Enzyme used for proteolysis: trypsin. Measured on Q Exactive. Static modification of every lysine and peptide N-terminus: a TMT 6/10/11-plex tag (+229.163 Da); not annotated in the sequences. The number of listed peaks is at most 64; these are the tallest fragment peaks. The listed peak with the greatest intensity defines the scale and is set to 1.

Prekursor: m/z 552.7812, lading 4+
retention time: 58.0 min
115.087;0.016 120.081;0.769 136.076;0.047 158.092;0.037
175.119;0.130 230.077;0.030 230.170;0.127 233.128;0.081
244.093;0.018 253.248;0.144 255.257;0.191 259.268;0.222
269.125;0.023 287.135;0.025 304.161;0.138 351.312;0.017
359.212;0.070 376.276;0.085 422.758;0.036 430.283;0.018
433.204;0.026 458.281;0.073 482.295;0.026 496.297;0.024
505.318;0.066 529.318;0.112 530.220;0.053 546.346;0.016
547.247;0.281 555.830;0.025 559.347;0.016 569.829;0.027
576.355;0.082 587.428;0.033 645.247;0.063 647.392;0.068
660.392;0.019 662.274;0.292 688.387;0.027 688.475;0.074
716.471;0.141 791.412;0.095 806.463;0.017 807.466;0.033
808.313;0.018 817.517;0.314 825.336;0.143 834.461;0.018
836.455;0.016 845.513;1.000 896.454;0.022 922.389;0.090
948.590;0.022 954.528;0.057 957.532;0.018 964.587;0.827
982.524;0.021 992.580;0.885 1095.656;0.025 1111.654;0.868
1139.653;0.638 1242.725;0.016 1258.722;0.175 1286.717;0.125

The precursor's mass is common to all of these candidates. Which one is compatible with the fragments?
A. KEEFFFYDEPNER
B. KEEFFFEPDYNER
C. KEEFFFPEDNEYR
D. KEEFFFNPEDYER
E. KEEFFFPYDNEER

The answer is E. How many b and y ions match? 9 for A, 9 for B, 9 for C, 9 for D and 13 for E.

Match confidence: firm
Fragment ions: Imm-F = 120.081 | Imm-Y = 136.076 | y1-NH3 = 158.092 | y1 = 175.119 | DN internal = 230.077 | tag ion = 230.170 | NE internal = 244.093 | y2-NH3 = 287.135 | y2 = 304.161 | y3 = 433.204 | y4-NH3 = 530.220 | y4 = 547.247 | b1 = 587.428 | y5-NH3 = 645.247 | y5 = 662.274 | a2 = 688.475 | b2 = 716.471 | y6-NH3 = 808.313 | a3 = 817.517 | y6 = 825.336 | b3 = 845.513 | y7 = 922.389 | a4 = 964.587 | b4 = 992.580 | a5 = 1111.654 | b5 = 1139.653 | a6 = 1258.722 | b6 = 1286.717